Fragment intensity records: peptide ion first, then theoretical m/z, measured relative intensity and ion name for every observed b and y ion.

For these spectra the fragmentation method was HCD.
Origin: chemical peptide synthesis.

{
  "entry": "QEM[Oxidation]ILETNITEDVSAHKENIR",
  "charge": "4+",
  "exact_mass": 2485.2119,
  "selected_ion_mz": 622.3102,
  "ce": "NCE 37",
  "peakList": [[175.12, 741, "y1"], [258.11, 97, "b2"], [398.72, 253, "y6 2+"], [402.25, 166, "y3"], [405.14, 266, "b3"], [434.24, 100, "y7 2+"], [477.76, 245, "y8 2+"], [518.23, 334, "b4"], [527.29, 382, "y9 2+"], [531.29, 325, "y4"], [584.81, 438, "y10 2+"], [631.31, 117, "b5"], [649.33, 454, "y11 2+"], [659.38, 310, "y5"], [699.85, 999, "y12 2+"], [756.39, 239, "y13 2+"], [796.44, 386, "y6"], [867.48, 172, "y7"], [954.51, 493, "y8"]]
}

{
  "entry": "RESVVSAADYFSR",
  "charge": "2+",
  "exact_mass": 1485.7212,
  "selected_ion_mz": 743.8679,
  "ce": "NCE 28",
  "peakList": [[175.12, 142, "y1"], [262.15, 11, "y2"], [286.15, 36, "b2"], [373.18, 11, "b3"], [458.23, 18, "b9 2+"], [472.25, 17, "b4"], [539.76, 12, "b10 2+"], [571.32, 60, "b5"], [572.28, 999, "y4"], [658.35, 10, "b6"], [687.31, 13, "y5"], [758.35, 14, "y6"], [800.43, 39, "b8"], [829.38, 16, "y7"], [915.45, 974, "b9"], [1015.48, 39, "y9"], [1078.52, 100, "b10"], [1114.55, 32, "y10"], [1201.58, 69, "y11"], [1225.58, 57, "b11"], [1312.62, 51, "b12"], [1330.63, 89, "y12"]]
}

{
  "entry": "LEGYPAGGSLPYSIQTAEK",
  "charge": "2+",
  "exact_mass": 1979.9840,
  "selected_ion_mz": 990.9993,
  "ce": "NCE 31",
  "peakList": [[147.11, 36, "y1"], [243.13, 399, "b2"], [276.16, 48, "y2"], [300.16, 547, "b3"], [347.19, 71, "y3"], [448.24, 104, "y4"], [463.22, 66, "b4"], [518.77, 23, "y9 2+"], [560.27, 13, "b5"], [576.30, 132, "y5"], [631.31, 24, "b6"], [647.34, 11, "y12 2+"], [688.33, 17, "b7"], [689.38, 53, "y6"], [711.37, 10, "y14 2+"], [745.35, 20, "b8"], [759.89, 727, "y15 2+"], [776.41, 119, "y7"], [832.38, 28, "b9"], [841.43, 80, "y16 2+"], [934.46, 11, "y18 2+"], [939.48, 48, "y8"], [945.47, 37, "b10"], [1036.53, 999, "y9"], [1149.61, 123, "y10"], [1205.58, 13, "b12"], [1236.65, 93, "y11"], [1293.67, 121, "y12"], [1350.69, 270, "y13"], [1421.73, 131, "y14"], [1518.78, 644, "y15"]]
}

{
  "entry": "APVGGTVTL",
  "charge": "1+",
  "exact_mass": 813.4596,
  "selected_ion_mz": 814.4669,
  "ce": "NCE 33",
  "peakList": [[169.10, 960, "b2"], [233.15, 423, "y2"], [268.17, 486, "b3"], [325.19, 544, "b4"], [332.22, 69, "y3"], [382.21, 423, "b5"], [433.27, 21, "y4"], [483.26, 999, "b6"], [547.31, 88, "y6"], [582.32, 642, "b7"], [646.38, 21, "y7"], [683.37, 249, "b8"], [743.43, 312, "y8"]]
}

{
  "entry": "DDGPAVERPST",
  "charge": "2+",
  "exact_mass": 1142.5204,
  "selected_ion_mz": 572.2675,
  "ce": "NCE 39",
  "peakList": [[120.07, 44, "y1"], [207.10, 35, "y2"], [231.06, 419, "b2"], [288.08, 111, "b3"], [304.15, 355, "y3"], [344.68, 6, "y6 2+"], [380.20, 3, "y7 2+"], [385.14, 74, "b4"], [428.73, 237, "y8 2+"], [456.17, 66, "b5"], [460.25, 367, "y4"], [469.22, 3, "b9 2+"], [555.24, 11, "b6"], [589.29, 999, "y5"], [688.36, 953, "y6"], [759.40, 937, "y7"], [840.38, 18, "b8"], [856.45, 209, "y8"], [913.47, 122, "y9"], [937.44, 3, "b9"]]
}

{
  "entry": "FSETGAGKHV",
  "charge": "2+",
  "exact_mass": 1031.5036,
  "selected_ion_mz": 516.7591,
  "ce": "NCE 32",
  "peakList": [[118.09, 144, "y1"], [235.11, 448, "b2"], [255.15, 938, "y2"], [335.19, 277, "y7 2+"], [443.22, 471, "y9 2+"], [568.32, 992, "y6"], [669.37, 999, "y7"], [798.41, 723, "y8"], [885.44, 642, "y9"]]
}